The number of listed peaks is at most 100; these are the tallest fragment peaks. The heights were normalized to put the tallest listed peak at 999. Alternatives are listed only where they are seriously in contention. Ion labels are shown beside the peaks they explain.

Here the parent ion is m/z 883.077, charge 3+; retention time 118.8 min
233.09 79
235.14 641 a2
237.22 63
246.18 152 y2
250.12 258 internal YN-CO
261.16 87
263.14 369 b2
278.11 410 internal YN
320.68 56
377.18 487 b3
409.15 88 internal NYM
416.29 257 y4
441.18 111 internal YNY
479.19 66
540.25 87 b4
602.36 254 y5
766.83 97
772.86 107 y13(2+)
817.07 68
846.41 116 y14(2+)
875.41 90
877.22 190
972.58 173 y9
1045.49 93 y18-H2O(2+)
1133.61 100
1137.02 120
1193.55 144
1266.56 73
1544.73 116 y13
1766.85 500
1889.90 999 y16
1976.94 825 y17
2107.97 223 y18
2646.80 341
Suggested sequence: VYNYMSPTFC[Carbamidomethyl]DHC[Carbamidomethyl]GSLLWGLVK (99%)
Modifications: carbamidomethylation on C10 and carbamidomethylation on C13; Molecular formula: C120H175N29O33S3; Explained intensity: 74%; From protein: Protein kinase C delta type (Prkcd, D4A0U0); Protein positions: 235-256; Precursor neutral mass: 2646.209 Da; Residues whose order the peaks leave open: V1-Y2, P7-T8, C10-C13, G14-L17, G19-L20, V21-K22

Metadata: Origin (species): Rattus norvegicus. Protease used: trypsin. The measurements were made on Q Exactive.